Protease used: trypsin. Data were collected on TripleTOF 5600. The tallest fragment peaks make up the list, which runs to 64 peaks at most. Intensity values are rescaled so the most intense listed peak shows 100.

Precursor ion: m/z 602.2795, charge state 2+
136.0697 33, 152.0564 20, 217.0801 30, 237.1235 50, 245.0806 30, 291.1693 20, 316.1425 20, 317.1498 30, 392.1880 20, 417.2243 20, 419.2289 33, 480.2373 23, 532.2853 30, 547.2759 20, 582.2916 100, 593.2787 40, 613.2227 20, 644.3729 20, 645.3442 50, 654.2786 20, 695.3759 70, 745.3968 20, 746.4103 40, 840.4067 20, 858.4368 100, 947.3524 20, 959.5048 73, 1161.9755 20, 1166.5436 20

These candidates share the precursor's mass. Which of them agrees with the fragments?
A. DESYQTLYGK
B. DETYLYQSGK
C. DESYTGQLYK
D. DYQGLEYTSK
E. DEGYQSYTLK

The answer is DETYLYQSGK, option B. The number of matched b and y ions is 3 for A, 7 for B, 2 for C, 0 for D and 2 for E.

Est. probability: 99%
Marked peaks: 291.1693 y3 +SGK; 419.2289 y4 +Q; 582.2916 y5 +Y; 695.3759 y6 +L; 858.4368 y7 +Y; 959.5048 y8 +T; 480.2373 y8^2+; 245.0806 b2 +DE; 217.0801 a2; 593.2787 p-H2O^2+